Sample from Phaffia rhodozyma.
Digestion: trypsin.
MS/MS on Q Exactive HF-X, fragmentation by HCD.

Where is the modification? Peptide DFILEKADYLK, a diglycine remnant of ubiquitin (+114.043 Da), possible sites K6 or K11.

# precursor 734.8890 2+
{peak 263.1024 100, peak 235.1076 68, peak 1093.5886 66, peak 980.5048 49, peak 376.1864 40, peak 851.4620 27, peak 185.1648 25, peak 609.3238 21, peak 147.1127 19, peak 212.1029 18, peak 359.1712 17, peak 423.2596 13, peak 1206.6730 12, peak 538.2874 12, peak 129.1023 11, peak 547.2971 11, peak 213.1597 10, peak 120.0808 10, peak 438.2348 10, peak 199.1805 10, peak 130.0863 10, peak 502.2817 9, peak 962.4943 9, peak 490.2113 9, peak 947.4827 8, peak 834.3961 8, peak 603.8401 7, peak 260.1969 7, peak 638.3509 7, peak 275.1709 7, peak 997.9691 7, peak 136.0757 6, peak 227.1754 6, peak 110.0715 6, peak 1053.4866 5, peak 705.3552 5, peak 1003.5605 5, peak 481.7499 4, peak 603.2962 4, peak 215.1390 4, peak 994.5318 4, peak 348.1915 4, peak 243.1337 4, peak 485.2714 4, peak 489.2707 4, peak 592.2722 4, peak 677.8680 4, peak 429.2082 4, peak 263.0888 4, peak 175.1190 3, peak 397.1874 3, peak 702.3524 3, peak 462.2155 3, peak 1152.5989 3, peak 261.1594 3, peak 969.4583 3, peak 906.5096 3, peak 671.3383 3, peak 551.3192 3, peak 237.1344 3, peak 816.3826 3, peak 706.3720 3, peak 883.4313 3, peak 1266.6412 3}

site: K6 | peptide: DFILEK(gg)ADYLK. Placement on K6 fits y1 at 147.1127, y3 at 423.2596 and y5 at 609.3238; placement on K11 does not.

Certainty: firm, 99%
Peaks accounted for: 147.1127: y1, 260.1969: y2, 423.2596: y3, 538.2874: y4, 609.3238: y5, 851.4620: y6, 980.5048: y7, 1093.5886: y8, 547.2971: y8(2+), 1206.6730: y9, 603.8401: y9(2+), 263.1024: b2, 376.1864: b3, 489.2707: b4, 129.1023: y1-H2O, 130.0863: y1-NH3, 962.4943: y7-H2O, 481.7499: y7-H2O(2+), 235.1076: a2, 348.1915: a3, 199.1805: int IL-CO, 215.1390: int LE-CO, 227.1754: int IL, 243.1337: int LE, 261.1594: int FI, 429.2082: int K(gg)AD, 485.2714: int LEK(gg), 592.2722: int K(gg)ADY, 120.0808: immonium F, 136.0757: immonium Y